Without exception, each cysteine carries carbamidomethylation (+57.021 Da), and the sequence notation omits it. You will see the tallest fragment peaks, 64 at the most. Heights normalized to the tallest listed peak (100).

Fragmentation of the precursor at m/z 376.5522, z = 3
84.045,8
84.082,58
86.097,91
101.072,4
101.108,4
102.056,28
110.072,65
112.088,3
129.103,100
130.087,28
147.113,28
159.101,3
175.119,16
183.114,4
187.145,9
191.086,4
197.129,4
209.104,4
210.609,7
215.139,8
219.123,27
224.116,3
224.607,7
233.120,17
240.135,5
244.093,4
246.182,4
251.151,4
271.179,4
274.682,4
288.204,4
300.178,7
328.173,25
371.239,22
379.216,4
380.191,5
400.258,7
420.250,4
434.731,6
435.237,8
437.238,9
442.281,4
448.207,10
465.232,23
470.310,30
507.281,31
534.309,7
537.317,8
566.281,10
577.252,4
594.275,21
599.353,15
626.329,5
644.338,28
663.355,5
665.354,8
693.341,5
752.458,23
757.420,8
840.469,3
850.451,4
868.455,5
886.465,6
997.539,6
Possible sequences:
1) LKEIHSSSVK, probability 99%
Mods: none
Calculated mass: 1126.6346 Da
Error: +0.1 ppm
Explained intensity: 57%
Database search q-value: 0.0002
Organism: Streptomyces rimosus
Order taken from the database: L1-K2
Annotation:
* 147.113 = y1+
* 246.182 = y2+
* 420.250 = y4+
* 507.281 = y5+
* 644.338 = y6+
* 757.420 = y7+
* 379.216 = y7++
* 886.465 = y8+
* 129.103 = y1-H2O+
* 130.087 = y1-NH3+
* 626.329 = y6-H2O+
* 868.455 = y8-H2O+
* 434.731 = y8-H2O++
* 997.539 = y9-NH3+
* 380.191 = int EIH
* 84.045 = immonium E-H2O
* 84.082 = immonium K-NH3
* 86.097 = immonium L/I
* 101.108 = immonium K
* 102.056 = immonium E
* 110.072 = immonium H

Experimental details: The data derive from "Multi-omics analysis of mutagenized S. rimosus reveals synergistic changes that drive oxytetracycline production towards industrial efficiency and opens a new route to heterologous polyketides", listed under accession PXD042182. Sample from Streptomyces rimosus subsp. rimosus. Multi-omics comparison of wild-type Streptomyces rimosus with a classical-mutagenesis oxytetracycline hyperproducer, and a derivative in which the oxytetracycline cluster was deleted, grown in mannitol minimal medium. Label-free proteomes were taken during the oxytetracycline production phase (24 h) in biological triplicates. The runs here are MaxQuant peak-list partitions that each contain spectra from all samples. Experimental condition: material: cells. Cleavage enzyme: trypsin. The mass spectrometer used for acquisition was Q Exactive HF. Fragment m/z values are singly charged equivalents where a charge could be assigned, and as recorded otherwise.